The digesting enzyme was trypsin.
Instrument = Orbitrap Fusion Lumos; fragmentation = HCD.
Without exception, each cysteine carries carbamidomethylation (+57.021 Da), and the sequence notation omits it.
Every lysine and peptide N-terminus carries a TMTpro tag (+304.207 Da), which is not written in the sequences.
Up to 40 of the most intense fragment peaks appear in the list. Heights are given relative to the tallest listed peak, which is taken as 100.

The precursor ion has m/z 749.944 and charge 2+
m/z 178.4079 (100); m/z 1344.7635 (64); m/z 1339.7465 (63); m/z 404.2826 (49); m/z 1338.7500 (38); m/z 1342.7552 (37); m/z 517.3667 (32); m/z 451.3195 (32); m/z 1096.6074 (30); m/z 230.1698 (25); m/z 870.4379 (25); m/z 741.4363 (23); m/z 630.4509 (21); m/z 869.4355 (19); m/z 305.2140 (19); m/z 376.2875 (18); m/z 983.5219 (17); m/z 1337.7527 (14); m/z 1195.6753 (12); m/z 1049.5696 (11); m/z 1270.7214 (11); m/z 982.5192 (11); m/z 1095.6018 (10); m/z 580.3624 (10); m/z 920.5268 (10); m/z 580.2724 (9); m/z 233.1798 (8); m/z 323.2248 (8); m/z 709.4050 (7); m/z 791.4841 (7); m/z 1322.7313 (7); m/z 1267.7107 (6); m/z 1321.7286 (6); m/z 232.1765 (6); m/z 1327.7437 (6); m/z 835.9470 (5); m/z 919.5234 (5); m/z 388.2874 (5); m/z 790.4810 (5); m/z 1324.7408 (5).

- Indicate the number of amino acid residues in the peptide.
  7 amino acid residues.

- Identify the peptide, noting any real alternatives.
  1. VLICEEK (99%)

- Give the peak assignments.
  451.3195 [y1], 580.3624 [y2], 709.4050 [y3], 869.4355 [y4], 982.5192 [y5], 1095.6018 [y6], 404.2826 [b1], 517.3667 [b2], 630.4509 [b3], 790.4810 [b4], 919.5234 [b5], 376.2875 [a1], 741.4363 [p-NH3(2+)], 305.2140 [tag ion]

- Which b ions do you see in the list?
  b1, b2, b3, b4 and b5.